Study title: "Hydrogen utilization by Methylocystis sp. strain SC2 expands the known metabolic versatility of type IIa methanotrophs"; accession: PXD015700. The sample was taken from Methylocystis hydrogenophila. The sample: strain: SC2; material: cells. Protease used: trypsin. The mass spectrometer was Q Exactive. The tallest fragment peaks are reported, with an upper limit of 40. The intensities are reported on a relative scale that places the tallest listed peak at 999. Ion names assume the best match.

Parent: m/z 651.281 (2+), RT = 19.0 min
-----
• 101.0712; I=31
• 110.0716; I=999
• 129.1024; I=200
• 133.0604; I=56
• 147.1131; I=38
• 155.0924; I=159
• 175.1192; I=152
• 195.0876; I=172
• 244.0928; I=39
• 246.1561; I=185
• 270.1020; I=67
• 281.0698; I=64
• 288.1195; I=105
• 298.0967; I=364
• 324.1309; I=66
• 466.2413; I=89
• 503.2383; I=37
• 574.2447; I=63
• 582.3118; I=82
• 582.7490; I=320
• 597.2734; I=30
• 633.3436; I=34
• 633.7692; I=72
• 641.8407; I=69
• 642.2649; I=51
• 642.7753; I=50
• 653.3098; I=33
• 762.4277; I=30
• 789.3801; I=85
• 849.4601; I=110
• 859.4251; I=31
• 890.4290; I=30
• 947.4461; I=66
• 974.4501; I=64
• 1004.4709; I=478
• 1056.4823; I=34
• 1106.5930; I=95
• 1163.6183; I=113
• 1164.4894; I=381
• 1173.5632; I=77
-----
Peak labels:
  110.07 immonium H
  175.12 y1
  246.16 y2
  270.10 a2
  298.10 b2
  466.24 y4
  574.24 y10-NH3++
  582.75 y10++
  642.78 precursor-NH3++
  789.38 y6
  890.43 y7
  947.45 y8
  1004.47 y9
Best candidate: HC[Carbamidomethyl]GGTHWGYAR (0.99)
Calculated monoisotopic mass: 1300.5520 Da
Cleavages seen: 8 of 10
Source protein: Uncharacterized protein (F7D13_00330, A0ABX6EC90)
Protein positions: 46-56
Residues whose order the peaks leave open: H6-W7, G8-Y9